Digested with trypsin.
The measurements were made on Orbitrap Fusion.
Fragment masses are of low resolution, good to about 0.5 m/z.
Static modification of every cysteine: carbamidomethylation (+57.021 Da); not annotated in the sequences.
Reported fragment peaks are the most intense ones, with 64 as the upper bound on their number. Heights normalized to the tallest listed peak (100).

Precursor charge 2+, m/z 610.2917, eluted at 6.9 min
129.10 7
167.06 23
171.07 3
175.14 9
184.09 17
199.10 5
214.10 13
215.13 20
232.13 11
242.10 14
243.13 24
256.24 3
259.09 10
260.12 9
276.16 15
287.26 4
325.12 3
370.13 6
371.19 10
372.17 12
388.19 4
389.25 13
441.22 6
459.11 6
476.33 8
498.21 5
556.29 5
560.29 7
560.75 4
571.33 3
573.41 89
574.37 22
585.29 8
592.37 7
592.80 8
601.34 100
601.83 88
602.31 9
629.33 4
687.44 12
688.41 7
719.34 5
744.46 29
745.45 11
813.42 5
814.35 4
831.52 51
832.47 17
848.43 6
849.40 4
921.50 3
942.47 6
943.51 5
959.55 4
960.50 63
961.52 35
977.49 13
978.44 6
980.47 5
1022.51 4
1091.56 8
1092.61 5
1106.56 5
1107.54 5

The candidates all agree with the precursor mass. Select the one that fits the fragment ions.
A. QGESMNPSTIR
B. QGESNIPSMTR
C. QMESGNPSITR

(C)

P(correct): 0.99
Fragment annotation:
601.34  precursor-H2O²⁺
573.41  y5
960.50  y9
831.52  y8
961.52  y9+i
744.46  y7
243.13  b2-NH3
574.37  y5+i
832.47  y8+i
276.16  y2
242.10  b2-H2O
389.25  b3 or y3
687.44  y6
372.17  b3-NH3
232.13  a2
745.45  y7+i
371.19  b3-H2O
175.14  y1
260.12  b2
1091.56  y10
688.41  y6+i
942.47  y9-H2O
1092.61  y10+i
556.29  y5-NH3
629.33  b6-H2O
287.26  y5²⁺